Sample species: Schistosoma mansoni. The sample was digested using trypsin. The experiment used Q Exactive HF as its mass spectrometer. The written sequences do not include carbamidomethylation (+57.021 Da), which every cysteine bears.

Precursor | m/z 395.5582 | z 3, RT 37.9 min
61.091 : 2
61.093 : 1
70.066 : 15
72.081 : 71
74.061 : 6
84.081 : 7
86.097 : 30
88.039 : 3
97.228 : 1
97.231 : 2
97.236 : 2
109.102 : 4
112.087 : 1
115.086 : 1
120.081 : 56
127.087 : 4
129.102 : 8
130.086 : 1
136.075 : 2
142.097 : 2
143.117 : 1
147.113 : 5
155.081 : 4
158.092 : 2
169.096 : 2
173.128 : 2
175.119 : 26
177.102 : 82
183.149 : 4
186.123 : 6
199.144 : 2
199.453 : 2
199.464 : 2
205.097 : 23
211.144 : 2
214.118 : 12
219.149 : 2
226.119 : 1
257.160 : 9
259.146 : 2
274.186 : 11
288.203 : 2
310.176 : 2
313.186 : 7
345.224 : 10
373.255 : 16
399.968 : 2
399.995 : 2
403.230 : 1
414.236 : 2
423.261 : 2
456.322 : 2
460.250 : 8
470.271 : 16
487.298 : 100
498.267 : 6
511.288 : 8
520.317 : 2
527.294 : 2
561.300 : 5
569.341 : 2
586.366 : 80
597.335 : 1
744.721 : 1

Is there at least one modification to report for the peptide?
No modifications to list.

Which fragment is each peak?
immonium P	70.066
immonium T	74.061
immonium K-NH3	84.081
immonium L/I	86.097
a1	88.039
immonium R-NH3	112.087
y1-NH3	158.092
y1	175.119
y2	288.203
y3	345.224
y4	460.250
b5	511.288
y5	561.300

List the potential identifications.
1. DGKPLLTDGIR (99%)

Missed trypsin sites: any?
None.

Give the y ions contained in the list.
y1, y2, y3, y4 and y5.

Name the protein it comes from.
Titin (A0A5K4F423), residues 8083 to 8093.